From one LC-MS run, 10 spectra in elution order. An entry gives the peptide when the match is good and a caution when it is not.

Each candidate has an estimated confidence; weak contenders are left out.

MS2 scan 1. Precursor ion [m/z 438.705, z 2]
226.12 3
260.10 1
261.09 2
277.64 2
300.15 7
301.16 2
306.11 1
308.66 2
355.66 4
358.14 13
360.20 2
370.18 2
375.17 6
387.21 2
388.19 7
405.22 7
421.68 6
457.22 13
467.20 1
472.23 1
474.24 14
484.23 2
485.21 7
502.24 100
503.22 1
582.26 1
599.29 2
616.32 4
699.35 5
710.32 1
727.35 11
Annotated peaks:
ion	m/z
y3	375.17
b3	301.16
b4	388.19
b5	502.24
b6	599.29
b6^2+	300.15
b7	727.35
y2-H2O	260.10
y2-NH3	261.09
y3-NH3	358.14
b4-H2O	370.18
b5-H2O	484.23
b5-NH3	485.21
b6-NH3	582.26
b7-NH3	710.32
b7-NH3^2+	355.66
a4	360.20
a5	474.24
a7	699.35
internal-PQ	226.12
Best candidate: RSGSNPQM
Reliability: 0.95
Cleavages seen: 5 of 7
Species: Mus musculus
Order not shown by the fragments: R1-G3

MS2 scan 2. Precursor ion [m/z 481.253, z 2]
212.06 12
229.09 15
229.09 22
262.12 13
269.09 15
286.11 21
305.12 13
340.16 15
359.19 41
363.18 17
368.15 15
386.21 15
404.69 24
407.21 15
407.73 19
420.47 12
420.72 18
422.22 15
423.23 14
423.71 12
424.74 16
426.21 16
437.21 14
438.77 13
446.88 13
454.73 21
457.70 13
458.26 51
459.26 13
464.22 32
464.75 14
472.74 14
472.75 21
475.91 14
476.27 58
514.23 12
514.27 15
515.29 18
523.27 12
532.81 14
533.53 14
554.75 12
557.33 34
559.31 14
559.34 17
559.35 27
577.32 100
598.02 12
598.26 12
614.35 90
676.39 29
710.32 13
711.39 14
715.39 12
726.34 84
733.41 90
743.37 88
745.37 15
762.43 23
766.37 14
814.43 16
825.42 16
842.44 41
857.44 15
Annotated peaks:
ion	m/z
y4	476.27
y5	577.32
y6	676.39
y7	733.41
b2	229.09
b3	286.11
b7	743.37
b8	842.44
y4-H2O	458.26
y5-H2O	559.31
b3-NH3	269.09
b4-NH3	368.15
b7-NH3	726.34
b7-H2O^2+	363.18
b8-NH3	825.42
precursor-NH3^2+	472.74
internal-TKE	359.19
Best candidate: NNGVTKEVT
Reliability: 0.98
Cleavages seen: 6 of 8
Order not shown by the fragments: K6-E7

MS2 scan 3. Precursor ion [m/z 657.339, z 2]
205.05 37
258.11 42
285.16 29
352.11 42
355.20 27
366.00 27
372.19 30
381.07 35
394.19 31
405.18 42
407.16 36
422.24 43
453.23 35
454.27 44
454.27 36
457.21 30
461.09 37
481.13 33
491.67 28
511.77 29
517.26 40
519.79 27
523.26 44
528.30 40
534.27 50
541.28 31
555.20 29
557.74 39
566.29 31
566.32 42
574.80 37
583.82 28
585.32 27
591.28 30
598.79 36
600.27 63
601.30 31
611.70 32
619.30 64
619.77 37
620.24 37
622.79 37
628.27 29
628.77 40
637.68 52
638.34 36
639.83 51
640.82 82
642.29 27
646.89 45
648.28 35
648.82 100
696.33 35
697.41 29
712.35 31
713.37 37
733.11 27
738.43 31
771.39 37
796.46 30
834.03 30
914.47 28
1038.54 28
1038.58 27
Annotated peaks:
ion	m/z
b4	355.20
b5	454.27
b8	796.46
b10	1038.58
b10^2+	519.79
b11^2+	583.82
y2-H2O	258.11
y5-NH3	600.27
b11-H2O^2+	574.80
precursor-NH3^2+	648.82
Best candidate: PGVTVKDVNQQE
Reliability: 0.45

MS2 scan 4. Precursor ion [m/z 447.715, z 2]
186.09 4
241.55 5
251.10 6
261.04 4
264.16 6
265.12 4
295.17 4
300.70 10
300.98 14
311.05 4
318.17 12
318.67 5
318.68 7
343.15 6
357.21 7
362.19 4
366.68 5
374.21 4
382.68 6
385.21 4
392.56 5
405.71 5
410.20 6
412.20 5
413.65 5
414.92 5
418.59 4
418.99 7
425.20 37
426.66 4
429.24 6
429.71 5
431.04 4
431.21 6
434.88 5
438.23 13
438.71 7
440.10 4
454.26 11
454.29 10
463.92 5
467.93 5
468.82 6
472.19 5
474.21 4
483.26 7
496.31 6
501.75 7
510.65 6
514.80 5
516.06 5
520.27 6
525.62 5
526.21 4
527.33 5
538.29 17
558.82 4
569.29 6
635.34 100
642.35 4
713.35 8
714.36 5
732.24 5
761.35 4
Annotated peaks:
ion	m/z
y3	425.20
y4	538.29
y5	635.34
y5^2+	318.17
b7	713.35
y6-H2O^2+	366.68
y7-H2O^2+	410.20
precursor-H2O^2+	438.71
internal-LKD	357.21
Best candidate: GSDPLKDY
Reliability: 0.85
Cleavages seen: 4 of 7
Species: Mus musculus
Order not shown by the fragments: G1-D3, K6-D7

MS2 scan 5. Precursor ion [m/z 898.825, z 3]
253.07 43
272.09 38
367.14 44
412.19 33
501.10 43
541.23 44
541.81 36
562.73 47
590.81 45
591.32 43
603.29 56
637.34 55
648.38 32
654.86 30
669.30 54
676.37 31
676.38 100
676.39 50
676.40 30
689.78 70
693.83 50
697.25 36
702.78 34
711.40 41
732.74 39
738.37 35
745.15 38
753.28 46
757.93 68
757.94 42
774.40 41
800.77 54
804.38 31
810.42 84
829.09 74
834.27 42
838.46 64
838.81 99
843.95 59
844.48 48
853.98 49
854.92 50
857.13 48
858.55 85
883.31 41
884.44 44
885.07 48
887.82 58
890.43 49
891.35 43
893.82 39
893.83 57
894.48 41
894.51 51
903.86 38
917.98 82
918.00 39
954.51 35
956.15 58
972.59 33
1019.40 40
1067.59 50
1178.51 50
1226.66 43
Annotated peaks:
ion	m/z
y5	676.38
y10^2+	590.81
y11^2+	654.86
y12^2+	711.40
y20^2+	1226.66
b10^2+	637.34
b12^2+	757.93
b3-NH3	412.19
Best candidate: KNWQNVRALYIKSTMGKPQRLY
Reliability: 0.60

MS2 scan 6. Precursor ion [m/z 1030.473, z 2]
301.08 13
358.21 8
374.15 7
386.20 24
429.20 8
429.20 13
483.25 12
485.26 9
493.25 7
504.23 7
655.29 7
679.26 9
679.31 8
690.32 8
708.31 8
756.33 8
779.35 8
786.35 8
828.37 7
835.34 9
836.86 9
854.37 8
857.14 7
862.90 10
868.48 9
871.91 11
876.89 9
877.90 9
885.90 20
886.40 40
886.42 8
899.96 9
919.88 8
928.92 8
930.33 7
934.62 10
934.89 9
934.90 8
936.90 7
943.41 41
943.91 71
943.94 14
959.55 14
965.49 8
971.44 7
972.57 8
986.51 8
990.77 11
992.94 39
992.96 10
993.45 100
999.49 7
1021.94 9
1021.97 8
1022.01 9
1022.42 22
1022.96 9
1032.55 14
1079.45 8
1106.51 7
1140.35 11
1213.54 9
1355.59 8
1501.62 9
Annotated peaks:
ion	m/z
y5	504.23
b4	386.20
b5	483.25
b17^2+	885.90
b18^2+	943.41
b19^2+	992.94
y8-H2O	835.34
b17-H2O^2+	876.89
b18-NH3^2+	934.90
a4	358.21
precursor-NH3^2+	1021.94
internal-DVDV	429.20
b17^2+ M+1	886.40
b18^2+ M+1	943.91
Best candidate: GSLQPGTSHVNEFDSDVDVG
Reliability: 0.80

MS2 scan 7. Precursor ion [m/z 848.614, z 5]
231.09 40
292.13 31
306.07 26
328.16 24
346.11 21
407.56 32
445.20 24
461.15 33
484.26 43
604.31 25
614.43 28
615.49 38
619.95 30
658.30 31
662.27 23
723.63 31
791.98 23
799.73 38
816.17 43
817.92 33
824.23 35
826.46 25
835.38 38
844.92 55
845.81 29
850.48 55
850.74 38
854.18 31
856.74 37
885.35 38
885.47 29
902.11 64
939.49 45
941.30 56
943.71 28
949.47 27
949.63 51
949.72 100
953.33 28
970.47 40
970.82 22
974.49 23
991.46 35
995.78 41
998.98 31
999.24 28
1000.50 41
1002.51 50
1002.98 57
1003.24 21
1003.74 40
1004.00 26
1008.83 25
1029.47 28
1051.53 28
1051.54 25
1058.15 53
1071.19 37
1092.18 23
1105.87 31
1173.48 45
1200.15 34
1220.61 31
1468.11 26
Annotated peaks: -
Best candidate: no reliable match

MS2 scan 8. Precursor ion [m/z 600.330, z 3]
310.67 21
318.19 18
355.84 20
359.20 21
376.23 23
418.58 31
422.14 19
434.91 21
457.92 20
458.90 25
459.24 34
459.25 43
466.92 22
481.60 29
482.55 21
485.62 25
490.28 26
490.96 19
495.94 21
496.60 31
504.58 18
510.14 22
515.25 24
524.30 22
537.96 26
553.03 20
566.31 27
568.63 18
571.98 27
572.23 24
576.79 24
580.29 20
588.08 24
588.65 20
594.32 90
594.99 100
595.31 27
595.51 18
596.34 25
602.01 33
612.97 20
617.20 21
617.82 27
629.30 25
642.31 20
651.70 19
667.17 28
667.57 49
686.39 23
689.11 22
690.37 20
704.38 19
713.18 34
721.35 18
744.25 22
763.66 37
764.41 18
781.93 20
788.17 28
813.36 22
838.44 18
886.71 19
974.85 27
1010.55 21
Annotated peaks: -
Best candidate: no confident match

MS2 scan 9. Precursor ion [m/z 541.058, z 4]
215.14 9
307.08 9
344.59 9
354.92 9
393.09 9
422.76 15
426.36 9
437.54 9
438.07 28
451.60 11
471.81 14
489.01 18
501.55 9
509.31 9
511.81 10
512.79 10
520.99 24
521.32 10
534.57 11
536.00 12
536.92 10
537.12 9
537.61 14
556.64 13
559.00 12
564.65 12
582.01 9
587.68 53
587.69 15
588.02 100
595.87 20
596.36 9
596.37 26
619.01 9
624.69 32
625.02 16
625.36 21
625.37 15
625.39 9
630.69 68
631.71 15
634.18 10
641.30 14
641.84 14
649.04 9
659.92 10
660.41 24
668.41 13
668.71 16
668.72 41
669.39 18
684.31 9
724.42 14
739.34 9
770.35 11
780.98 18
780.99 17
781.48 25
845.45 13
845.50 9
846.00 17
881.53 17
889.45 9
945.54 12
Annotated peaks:
ion	m/z
y10^2+	595.87
y11^2+	659.92
y12^2+	724.42
y13^2+	780.98
y13^3+	520.99
y14^2+	845.50
y15^3+	587.68
y16^2+	945.54
y16^3+	630.69
y17^4+	501.55
y5-NH3	625.39
y15^3+ M+1	588.02
y10^2+ M+1	596.37
y13^2+ M+1	781.48
y14^2+ M+1	846.00
Best candidate: SAIEAELEKVAHQLQALRR-[-0.9840]
Reliability: 0.90
Cleavages seen: 8 of 18
Species: Mus musculus
Order not shown by the fragments: S1-A2, V10-R19

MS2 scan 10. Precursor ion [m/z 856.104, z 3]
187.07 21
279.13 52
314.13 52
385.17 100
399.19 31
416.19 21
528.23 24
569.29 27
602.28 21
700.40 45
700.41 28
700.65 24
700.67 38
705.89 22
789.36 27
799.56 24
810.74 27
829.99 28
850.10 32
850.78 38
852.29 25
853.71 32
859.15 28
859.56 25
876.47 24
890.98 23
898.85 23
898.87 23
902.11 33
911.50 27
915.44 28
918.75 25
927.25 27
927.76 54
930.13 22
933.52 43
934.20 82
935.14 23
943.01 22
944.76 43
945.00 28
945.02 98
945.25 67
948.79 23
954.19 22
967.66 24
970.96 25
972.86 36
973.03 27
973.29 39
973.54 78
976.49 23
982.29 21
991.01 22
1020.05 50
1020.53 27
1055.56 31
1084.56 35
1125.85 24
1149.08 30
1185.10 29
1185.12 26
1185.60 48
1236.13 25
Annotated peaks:
ion	m/z
y2	279.13
y3	416.19
y15^2+	876.47
y17^2+	1020.05
y18^2+	1084.56
y19^2+	1149.08
b4	399.19
b5	528.23
precursor-H2O^3+	850.10
Best candidate: PTAEETWLALLTIMDHTVKHPY
Reliability: 0.90
Cleavages seen: 6 of 21
Species: Mus musculus
Order not shown by the fragments: P1-A3, T6-W7, L8-K19, P21-Y22

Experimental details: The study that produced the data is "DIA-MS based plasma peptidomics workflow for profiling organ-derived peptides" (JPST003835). The sample material stems from Mus musculus. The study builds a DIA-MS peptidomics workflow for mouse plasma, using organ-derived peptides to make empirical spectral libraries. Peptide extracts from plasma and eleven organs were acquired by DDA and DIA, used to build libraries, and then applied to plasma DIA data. The sample: material: pancreas; extract: endogenous peptide extract. Measurement was carried out with no protease digestion. The mass spectrometer was timsTOF HT.